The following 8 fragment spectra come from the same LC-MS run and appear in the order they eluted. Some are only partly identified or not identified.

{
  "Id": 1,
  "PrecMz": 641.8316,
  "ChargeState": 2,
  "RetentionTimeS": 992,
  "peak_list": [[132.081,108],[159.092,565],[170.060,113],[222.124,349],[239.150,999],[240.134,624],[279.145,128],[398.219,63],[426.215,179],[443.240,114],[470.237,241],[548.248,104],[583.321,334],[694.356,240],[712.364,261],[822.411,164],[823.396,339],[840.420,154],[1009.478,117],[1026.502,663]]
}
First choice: QKWQELH[Carbamidomethyl]EK (prob. 55%) or QKWQELHE[Carbamidomethyl]K (prob. 20%)
Interpreted peaks (best match):
y3 470.237
y4 583.321
y5 712.364
y6 840.420
y7 1026.502
b3 443.240
y5-H2O 694.356
y6-H2O 822.411
y6-NH3 823.396
y7-NH3 1009.478
b2-H2O 239.150
b2-NH3 240.134
b3-NH3 426.215
imm W 159.092

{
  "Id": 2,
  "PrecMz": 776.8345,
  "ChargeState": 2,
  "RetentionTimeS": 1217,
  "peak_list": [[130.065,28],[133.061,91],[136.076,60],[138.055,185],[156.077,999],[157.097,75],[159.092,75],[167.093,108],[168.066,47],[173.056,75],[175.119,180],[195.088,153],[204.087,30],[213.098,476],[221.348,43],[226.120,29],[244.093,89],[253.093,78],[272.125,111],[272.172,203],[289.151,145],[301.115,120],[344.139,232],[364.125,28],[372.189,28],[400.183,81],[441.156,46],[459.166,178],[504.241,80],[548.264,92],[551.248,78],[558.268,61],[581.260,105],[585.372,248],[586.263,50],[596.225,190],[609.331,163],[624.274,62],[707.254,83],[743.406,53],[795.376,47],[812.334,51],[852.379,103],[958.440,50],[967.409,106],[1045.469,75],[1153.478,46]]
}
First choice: VGDQWDKQHDMGH (prob. 99%)
Interpreted peaks:
y1 156.077
y2 213.098
y3 344.139
y4 459.166
y5 596.225
y7 852.379
y8 967.409
y9 1153.478
b2 157.097
b3 272.125
b4 400.183
b5 586.263
y2-H2O 195.088
y4-H2O 441.156
y6-NH3 707.254
a4 372.189
a5 558.268
internal-GD 173.056
internal-DQ 244.093
internal-HD 253.093
internal-GDQ 301.115
imm W 159.092

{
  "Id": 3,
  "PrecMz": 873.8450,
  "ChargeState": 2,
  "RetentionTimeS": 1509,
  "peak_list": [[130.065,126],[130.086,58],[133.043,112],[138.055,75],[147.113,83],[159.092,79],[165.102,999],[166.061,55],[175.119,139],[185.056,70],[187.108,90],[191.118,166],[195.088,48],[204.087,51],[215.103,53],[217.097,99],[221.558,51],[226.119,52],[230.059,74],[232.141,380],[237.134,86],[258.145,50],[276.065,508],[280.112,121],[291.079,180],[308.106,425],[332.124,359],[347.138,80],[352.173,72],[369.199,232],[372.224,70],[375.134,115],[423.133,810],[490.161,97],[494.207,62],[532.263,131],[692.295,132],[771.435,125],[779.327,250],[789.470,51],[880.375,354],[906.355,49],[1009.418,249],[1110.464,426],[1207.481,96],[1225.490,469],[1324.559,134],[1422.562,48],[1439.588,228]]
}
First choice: FC[Carbamidomethyl]DVDTETSC[Carbamidomethyl]YHGR (prob. 75%)
Interpreted peaks:
y1 175.119
y2 232.141
y3 369.199
y4 532.263
y5 692.295
y6 779.327
y7 880.375
y8 1009.418
y9 1110.464
y10 1225.490
y11 1324.559
y12 1439.588
b2 308.106
b3 423.133
y3-NH3 352.173
y10-H2O 1207.481
y12-NH3 1422.562
a2 280.112
internal-DV-CO 187.108
internal-HG 195.088
internal-DV 215.103
internal-C[Carbamidomethyl]D 276.065
internal-C[Carbamidomethyl]DV 375.134
internal-C[Carbamidomethyl]DVD 490.161
imm C(cam) 133.043

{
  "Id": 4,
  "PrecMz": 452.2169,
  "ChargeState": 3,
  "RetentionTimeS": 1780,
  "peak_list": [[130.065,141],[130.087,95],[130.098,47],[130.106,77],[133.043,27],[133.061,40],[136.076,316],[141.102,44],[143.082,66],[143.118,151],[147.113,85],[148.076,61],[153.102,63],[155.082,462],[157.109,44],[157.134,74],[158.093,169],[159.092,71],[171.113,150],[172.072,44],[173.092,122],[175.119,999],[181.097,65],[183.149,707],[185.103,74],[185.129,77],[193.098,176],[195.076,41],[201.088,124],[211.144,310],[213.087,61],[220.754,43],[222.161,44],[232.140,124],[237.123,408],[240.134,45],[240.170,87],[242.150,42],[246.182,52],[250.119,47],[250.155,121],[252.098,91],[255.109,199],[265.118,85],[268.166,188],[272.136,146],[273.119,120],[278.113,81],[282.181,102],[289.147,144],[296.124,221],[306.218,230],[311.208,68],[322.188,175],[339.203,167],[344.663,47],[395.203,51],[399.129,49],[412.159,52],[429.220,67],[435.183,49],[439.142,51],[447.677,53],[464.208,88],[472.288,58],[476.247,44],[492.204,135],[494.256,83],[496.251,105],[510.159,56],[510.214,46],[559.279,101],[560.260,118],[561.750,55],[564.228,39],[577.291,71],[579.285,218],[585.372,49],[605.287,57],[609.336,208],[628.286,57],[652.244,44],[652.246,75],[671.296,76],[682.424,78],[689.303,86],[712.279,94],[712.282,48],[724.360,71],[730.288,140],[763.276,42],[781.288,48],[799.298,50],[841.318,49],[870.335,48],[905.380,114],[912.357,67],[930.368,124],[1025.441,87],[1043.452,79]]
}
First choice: LTPLAEEMRDR + an aluminium ion in place of three protons (+23.958 Da) (site open) (prob. 90%)
Interpreted peaks:
y1 175.119
y4 577.291
y4++ 289.147
y5 730.288
y7 930.368
y8 1043.452
y1-H2O 157.109
y1-NH3 158.093
y2-H2O 272.136
y2-NH3 273.119
y3-NH3 429.220
y4-H2O 559.279
y4-NH3 560.260
y5-H2O 712.279
y6-H2O 841.318
y7-H2O 912.357
y8-H2O 1025.441
y9-H2O++ 561.750
internal-PLA 282.181
internal-PLAEE[Cation:Al] 564.228

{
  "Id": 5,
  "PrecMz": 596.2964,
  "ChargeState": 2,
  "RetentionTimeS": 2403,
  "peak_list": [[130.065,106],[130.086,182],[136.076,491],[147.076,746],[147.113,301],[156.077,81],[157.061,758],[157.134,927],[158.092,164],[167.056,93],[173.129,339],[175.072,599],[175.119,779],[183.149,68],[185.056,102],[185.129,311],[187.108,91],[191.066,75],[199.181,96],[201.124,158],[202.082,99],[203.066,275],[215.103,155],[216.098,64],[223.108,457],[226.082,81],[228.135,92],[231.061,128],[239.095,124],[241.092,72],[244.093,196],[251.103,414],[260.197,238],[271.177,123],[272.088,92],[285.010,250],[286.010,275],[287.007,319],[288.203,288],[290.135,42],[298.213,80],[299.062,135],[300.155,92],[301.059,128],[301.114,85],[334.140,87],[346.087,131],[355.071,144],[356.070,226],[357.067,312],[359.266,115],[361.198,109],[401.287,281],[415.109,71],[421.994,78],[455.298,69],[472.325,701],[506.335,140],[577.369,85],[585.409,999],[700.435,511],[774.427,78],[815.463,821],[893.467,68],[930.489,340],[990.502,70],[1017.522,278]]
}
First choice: SSSDN[Deamidated]DIALLR (prob. 99%)
Interpreted peaks:
y1 175.119
y2 288.203
y3 401.287
y4 472.325
y5 585.409
y6 700.435
y7 815.463
y8 930.489
y9 1017.522
b2 175.072
y1-NH3 158.092
y2-NH3 271.177
y4-NH3 455.298
b2-H2O 157.061
b3-H2O 244.093
a2 147.076
internal-IA-CO 157.134
internal-SD-H2O 185.056
internal-IA 185.129
internal-SD 203.066
internal-DN[Deamidated] 231.061
internal-IAL 298.213
internal-DIA 300.155
internal-DN[Deamidated]D 346.087

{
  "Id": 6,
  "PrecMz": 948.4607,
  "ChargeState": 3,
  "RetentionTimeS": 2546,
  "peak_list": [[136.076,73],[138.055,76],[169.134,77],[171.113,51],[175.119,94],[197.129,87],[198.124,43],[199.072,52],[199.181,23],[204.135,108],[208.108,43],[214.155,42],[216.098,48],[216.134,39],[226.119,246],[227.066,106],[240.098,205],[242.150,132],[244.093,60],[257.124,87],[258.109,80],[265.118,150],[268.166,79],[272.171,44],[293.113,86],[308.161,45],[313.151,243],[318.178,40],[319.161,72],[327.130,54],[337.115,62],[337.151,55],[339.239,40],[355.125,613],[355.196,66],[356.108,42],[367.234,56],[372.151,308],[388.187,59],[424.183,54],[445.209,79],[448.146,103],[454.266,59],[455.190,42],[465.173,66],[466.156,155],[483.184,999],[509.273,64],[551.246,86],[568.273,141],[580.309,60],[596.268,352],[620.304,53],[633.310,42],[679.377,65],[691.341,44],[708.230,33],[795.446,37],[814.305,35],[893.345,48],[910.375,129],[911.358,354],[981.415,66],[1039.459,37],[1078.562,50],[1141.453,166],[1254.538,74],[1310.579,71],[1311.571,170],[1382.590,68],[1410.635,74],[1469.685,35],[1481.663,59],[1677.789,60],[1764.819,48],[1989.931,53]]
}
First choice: QDQQIIQPQSPVAVGQSKPGC[Carbamidomethyl]YDN[Deamidated]GK (prob. 95%)
Interpreted peaks:
y2 204.135
y3 319.161
y7 814.305
y8 911.358
y9 1039.459
y11 1254.538
y12 1311.571
y13 1410.635
y14 1481.663
y16 1677.789
y17 1764.819
y19 1989.931
b2 244.093
b3 372.151
y8-H2O 893.345
b2-NH3 227.066
b3-NH3 355.125
b4-NH3 483.184
b5-NH3 596.268
a2 216.098
internal-PV-CO 169.134
internal-VA 171.113
internal-PV 197.129
internal-QP-CO 198.124
internal-QI-CO 214.155
internal-SK 216.134
internal-QP 226.119
internal-QI 242.150
internal-QQ 257.124
internal-PVA 268.166
internal-PQS 313.151
internal-SPVA 355.196
internal-PVAV 367.234
internal-PQSPV 509.273
internal-PQSPVA 580.309
internal-PGC[Carbamidomethyl]YDN[Deamidated] 708.230
imm Y 136.076

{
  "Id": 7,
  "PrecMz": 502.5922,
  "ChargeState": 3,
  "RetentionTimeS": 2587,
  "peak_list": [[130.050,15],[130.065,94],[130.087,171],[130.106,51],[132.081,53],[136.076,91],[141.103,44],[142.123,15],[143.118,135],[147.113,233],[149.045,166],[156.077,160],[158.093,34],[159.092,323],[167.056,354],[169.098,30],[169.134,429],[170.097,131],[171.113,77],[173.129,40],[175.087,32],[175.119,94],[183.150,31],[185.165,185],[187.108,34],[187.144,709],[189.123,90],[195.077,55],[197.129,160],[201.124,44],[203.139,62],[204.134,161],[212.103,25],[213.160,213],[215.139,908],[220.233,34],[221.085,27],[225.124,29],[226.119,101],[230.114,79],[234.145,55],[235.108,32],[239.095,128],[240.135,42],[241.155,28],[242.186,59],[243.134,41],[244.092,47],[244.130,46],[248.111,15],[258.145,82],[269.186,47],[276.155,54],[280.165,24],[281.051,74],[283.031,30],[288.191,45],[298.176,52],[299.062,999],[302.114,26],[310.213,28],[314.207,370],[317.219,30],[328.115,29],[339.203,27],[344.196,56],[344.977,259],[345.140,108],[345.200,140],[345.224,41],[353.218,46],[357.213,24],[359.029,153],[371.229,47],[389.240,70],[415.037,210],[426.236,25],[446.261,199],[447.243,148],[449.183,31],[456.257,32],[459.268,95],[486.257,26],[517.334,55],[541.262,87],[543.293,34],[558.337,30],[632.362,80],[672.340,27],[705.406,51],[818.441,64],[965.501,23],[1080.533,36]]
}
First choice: PVTQDFWDKLEK (prob. 99%)
Interpreted peaks:
y1 147.113
y2 276.155
y3 389.240
y4 517.334
y5 632.362
y6 818.441
y7 965.501
y8 1080.533
b2 197.129
b3 298.176
b4 426.236
b5 541.262
y1-NH3 130.087
y2-H2O 258.145
y3-H2O 371.229
b3-H2O 280.165
a2 169.134
imm W 159.092

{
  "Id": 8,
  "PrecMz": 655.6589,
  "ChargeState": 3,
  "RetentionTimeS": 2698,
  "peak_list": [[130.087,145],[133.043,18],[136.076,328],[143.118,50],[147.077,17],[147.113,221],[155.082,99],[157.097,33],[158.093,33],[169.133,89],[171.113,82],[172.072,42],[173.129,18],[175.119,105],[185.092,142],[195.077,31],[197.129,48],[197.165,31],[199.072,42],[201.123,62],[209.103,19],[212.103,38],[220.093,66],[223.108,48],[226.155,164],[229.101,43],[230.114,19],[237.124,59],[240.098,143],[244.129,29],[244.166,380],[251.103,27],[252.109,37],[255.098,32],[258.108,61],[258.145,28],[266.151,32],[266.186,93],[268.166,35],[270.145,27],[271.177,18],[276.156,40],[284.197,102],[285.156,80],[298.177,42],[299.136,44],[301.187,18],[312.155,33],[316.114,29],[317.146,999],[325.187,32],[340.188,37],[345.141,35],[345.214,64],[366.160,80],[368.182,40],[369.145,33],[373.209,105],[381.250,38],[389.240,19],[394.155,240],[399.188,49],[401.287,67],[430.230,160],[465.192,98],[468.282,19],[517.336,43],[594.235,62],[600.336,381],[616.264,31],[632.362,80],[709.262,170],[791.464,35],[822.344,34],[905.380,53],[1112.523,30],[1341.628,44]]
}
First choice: C[Pyro-carbamidomethyl]IHAEDITHNGIIYTPK (prob. 70%)
Interpreted peaks:
y1 147.113
y2 244.166
y3 345.214
y7 791.464
b3 394.155
b4 465.192
b5 594.235
b6 709.262
b7 822.344
b11++ 616.264
y1-NH3 130.087
y2-H2O 226.155
b8-H2O 905.380
a2 229.101
a3 366.160
internal-GII 284.197
internal-NGI 285.156
internal-AED 316.114
imm Y 136.076

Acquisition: Organism of origin: Equus caballus. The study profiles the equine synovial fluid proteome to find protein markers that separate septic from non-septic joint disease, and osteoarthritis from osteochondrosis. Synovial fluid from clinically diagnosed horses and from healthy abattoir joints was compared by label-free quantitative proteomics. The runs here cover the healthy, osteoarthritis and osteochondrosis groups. Sample conditions: material: synovial fluid; health: osteochondrosis; extract: ProteoMiner low-abundance protein enrichment, on-bead tryptic digest. Cleavage enzyme: trypsin. Spectrometer: Q Exactive.